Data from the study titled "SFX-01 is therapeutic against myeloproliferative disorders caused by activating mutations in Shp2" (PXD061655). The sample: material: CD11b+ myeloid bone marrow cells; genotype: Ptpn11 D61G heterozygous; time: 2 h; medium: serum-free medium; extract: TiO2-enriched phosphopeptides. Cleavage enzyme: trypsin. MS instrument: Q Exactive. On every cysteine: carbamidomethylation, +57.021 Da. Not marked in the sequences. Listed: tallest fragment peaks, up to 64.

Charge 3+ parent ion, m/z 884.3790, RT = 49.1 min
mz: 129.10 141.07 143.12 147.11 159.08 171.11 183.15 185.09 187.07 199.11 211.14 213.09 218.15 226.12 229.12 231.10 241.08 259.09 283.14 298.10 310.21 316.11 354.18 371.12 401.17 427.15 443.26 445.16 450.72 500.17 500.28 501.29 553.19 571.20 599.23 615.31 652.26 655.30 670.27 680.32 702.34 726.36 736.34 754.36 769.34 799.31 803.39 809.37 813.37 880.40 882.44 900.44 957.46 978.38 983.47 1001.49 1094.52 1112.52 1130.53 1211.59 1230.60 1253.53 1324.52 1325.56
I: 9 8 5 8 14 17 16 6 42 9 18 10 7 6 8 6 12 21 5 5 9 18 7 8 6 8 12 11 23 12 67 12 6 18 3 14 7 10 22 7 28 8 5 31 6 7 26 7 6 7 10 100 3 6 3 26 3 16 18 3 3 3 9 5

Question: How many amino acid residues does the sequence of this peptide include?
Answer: Residue count: 25.

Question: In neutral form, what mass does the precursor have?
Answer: Using (m/z − 1.00728) × 3, the mass is 2650.115 Da.

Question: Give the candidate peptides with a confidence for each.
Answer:
* GEEEPLVGS[Phospho]EDEAVETPTSDGPQAK, 99%

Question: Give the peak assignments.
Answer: {"900.44": "y9", "500.28": "y5", "187.07": "b2", "754.36": "b7", "702.34": "y7", "1001.49": "y10", "803.39": "y8", "450.72": "y9^2", "259.09": "EE internal", "316.11": "b3", "211.14": "PL internal", "1130.53": "y11", "171.11": "AV internal", "1112.52": "y11-H2O", "183.15": "PL-CO internal", "159.08": "a2", "615.31": "y6", "443.26": "y4", "241.08": "EE-H2O internal", "445.16": "b4", "655.30": "b6", "213.09": "ET-H2O internal", "882.44": "y9-H2O", "199.11": "TP internal", "129.10": "y1-H2O", "310.21": "PLV internal", "229.12": "VE internal", "427.15": "b4-H2O", "147.11": "y1", "354.18": "GPQA internal", "880.40": "b9-H3PO4", "218.15": "y2", "401.17": "PTSD internal", "226.12": "PQ internal", "978.38": "b9", "231.10": "ET internal", "143.12": "AV-CO internal", "283.14": "GPQ internal", "298.10": "b3-H2O", "1211.59": "y12-H2O", "983.47": "y10-H2O"}

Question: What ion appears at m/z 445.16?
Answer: The signal at m/z 445.16 corresponds to b4, namely the first 4 residues (GEEE), charge 1+.